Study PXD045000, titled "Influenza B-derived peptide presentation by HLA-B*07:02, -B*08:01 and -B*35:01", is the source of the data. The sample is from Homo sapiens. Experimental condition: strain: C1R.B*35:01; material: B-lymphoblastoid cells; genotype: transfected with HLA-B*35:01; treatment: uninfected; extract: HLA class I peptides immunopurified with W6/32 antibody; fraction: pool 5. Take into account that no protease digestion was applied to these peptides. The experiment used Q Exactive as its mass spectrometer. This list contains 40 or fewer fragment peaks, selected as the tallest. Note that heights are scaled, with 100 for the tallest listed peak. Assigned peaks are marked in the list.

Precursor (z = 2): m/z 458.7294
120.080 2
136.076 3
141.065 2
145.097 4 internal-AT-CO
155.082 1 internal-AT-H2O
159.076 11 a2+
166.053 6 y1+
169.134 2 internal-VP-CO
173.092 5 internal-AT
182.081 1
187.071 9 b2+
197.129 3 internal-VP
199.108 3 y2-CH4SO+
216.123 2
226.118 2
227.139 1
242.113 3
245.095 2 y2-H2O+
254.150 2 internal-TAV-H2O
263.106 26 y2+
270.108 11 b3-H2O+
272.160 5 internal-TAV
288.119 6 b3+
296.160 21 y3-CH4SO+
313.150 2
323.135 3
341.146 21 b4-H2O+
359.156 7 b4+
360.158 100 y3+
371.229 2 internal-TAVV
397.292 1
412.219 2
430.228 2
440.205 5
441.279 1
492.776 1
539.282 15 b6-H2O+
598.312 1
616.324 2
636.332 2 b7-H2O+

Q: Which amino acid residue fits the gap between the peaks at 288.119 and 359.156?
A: A gap of 71.037 fits alanine (A), residue mass 71.037.

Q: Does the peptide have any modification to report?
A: Yes, oxidation on M9.

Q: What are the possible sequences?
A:
  DATAVVPPM[Oxidation], 0.99